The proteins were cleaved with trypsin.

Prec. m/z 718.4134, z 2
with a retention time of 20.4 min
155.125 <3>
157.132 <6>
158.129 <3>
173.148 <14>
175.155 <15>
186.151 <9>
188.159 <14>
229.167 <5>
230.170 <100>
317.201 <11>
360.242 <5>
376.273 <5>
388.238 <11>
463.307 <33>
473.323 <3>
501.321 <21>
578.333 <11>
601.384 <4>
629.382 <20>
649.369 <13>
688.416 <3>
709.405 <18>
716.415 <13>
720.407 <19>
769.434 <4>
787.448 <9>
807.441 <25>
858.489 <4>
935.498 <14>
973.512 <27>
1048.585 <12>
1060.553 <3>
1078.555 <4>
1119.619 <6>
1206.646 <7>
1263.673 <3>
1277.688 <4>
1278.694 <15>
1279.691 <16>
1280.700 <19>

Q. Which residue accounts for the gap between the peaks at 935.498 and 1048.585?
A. That is a gap of 113.087, so it matches leucine or isoleucine (L/I) (residue mass 113.084).

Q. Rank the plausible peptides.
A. [TMT6plex]-SALQSAADSK[TMT6plex]
Confidence: secure

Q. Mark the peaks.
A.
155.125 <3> unassigned
157.132 <6> unassigned
158.129 <3> unassigned
173.148 <14> unassigned
175.155 <15> unassigned
186.151 <9> unassigned
188.159 <14> unassigned
229.167 <5> unassigned
230.170 <100> intact tag
317.201 <11> b1
360.242 <5> a2
376.273 <5> y1
388.238 <11> b2
463.307 <33> y2
473.323 <3> a3
501.321 <21> b3
578.333 <11> y3
601.384 <4> a4
629.382 <20> b4
649.369 <13> y4
688.416 <3> a5
709.405 <18> prec-H2O 2+
716.415 <13> b5
720.407 <19> y5
769.434 <4> b6-H2O
787.448 <9> b6
807.441 <25> y6
858.489 <4> b7
935.498 <14> y7
973.512 <27> b8
1048.585 <12> y8
1060.553 <3> b9
1078.555 <4> unassigned
1119.619 <6> y9
1206.646 <7> unassigned
1263.673 <3> unassigned
1277.688 <4> unassigned
1278.694 <15> unassigned
1279.691 <16> unassigned
1280.700 <19> unassigned